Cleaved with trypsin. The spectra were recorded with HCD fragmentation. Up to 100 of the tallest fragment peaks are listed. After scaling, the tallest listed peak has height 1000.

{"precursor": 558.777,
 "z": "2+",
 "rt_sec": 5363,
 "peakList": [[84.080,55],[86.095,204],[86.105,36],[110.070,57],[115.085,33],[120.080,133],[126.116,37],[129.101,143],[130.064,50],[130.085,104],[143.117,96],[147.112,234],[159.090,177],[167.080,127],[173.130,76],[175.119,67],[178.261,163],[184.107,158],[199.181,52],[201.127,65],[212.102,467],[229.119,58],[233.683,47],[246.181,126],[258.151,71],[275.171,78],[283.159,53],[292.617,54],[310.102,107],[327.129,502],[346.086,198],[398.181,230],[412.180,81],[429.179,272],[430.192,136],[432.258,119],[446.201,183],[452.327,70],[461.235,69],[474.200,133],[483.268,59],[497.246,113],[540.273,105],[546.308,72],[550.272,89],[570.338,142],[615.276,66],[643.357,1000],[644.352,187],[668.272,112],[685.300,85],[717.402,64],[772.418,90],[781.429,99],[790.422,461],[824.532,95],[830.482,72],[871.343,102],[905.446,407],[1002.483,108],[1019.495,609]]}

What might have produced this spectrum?
PNDFPNWVK (secure, 99%)

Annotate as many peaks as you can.
84.080 = immonium K-NH3; 120.080 = immonium F; 129.101 = y(1)-H2O; 130.085 = y(1)-NH3; 147.112 = y(1); 159.090 = immonium W; 184.107 = a(2); 212.102 = b(2); 246.181 = y(2); 310.102 = b(3)-NH3; 327.129 = b(3); 398.181 = int. PNW; 432.258 = y(3); 446.201 = a(4); 474.200 = b(4); 497.246 = int. PNWV; 546.308 = y(4); 550.272 = parent-NH3(2+); 643.357 = y(5); 668.272 = b(6)-NH3; 685.300 = b(6); 790.422 = y(6); 905.446 = y(7); 1002.483 = y(8)-NH3; 1019.495 = y(8)